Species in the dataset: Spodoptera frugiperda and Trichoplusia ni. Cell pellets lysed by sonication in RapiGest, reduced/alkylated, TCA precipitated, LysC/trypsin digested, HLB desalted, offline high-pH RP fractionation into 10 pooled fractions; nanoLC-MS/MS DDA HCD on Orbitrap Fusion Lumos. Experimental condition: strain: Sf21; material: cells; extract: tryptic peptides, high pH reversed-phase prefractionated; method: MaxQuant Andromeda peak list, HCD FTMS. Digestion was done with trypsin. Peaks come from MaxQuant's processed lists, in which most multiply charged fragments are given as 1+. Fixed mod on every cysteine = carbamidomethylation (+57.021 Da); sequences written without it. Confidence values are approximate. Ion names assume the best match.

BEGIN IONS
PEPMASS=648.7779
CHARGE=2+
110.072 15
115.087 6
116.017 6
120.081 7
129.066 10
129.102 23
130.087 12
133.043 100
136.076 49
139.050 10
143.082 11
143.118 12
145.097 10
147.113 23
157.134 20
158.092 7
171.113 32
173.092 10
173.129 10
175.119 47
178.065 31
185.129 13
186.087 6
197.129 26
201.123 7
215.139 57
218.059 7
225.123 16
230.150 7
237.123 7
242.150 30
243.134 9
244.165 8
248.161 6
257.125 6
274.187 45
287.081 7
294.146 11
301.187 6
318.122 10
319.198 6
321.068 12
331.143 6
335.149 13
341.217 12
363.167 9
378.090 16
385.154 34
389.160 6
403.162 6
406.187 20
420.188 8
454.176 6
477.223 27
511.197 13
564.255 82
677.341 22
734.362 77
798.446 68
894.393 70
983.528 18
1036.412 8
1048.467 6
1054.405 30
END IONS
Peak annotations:
- y1, 175.119
- y2, 335.149
- y3, 406.187
- y4, 477.223
- y5, 564.255
- y6, 677.341
- y7, 734.362
- y8, 894.393
- b2, 243.134
- b3, 403.162
- y1-NH3, 158.092
- y2-NH3, 318.122
- y3-NH3, 389.160
- y9-H2O, 1036.412
- b2-H2O, 225.123
- b3-H2O, 385.154
- a2, 215.139
- internal AA-CO, 115.087
- internal AA, 143.082
- internal GL-CO, 143.118
- internal GL, 171.113
- internal LS-CO, 173.129
- internal LS, 201.123
- internal CG, 218.059
- internal CC, 321.068
- internal CGL, 331.143
- internal CCG, 378.090
- Imm-C(cam), 133.043
Assignment: ELCCGLSAACR
Assignment confidence: 99%
Modifications: only the fixed ones | Error: -0.6 ppm | Share of listed intensity explained: 56% | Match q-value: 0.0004 | Observed mass: 1295.541 Da